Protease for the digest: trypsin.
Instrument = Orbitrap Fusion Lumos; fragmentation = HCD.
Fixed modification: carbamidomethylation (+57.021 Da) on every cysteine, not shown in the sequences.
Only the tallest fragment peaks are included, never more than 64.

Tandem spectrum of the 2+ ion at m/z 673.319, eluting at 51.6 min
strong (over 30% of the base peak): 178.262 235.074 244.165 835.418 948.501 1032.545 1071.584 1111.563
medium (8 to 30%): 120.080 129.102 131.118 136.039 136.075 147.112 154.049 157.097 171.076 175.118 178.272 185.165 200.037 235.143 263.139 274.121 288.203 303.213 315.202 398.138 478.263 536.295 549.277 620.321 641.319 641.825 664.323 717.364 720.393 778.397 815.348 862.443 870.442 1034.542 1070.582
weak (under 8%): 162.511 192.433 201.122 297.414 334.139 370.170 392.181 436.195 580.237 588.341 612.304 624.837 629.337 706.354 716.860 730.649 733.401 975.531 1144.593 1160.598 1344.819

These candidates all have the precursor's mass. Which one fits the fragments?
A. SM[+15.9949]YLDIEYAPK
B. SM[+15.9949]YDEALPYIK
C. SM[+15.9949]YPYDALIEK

SM[+15.9949]YLDIEYAPK, choice A.

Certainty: 99%
Fragment annotation: 129.102 y1-18, 136.075 Y immonium, 147.112 y1, 171.076 b2-64, 235.074 b2, 244.165 y2, 315.202 y3, 334.139 b3-64, 392.181 YLD internal, 398.138 b3, 478.263 y4, 641.319 parent-64^2, 641.825 parent-64^2 iso1, 720.393 y6, 835.418 y7, 948.501 y8, 1111.563 y9